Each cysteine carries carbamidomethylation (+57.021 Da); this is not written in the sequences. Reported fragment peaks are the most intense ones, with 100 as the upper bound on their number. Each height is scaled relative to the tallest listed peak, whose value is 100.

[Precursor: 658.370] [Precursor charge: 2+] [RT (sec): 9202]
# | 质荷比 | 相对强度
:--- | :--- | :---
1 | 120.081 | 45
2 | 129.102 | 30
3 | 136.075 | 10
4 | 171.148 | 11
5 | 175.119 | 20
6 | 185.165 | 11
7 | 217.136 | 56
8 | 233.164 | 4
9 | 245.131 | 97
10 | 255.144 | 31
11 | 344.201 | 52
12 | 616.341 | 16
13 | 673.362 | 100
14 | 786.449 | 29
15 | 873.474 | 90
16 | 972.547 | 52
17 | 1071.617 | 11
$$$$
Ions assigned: y1 +R (175.119), y6 (616.341), y7 +G (673.362), y8 +I (786.449), y9 +S (873.474), y10 +V (972.547), y11 +V (1071.617), b2 +ML (245.131), b3 +V (344.201), a2 (217.136)
Leading candidate: MLVVSIGGSPSLR
Confidence: 70%
Runners-up: MLVVSLGGSPSLR, 25%
These differ only by I and L, which have the same mass.
Neutral mass: 1314.725 Da

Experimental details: Sample from Pseudomonas putida KT2440. The sample: strain: PaW85 (KT2440 isogenic); material: whole cells; genotype: wild type; medium: M9 glucose + casamino acids; time: mid-log phase. The proteins underwent trypsin digestion. Acquired on LTQ Orbitrap XL.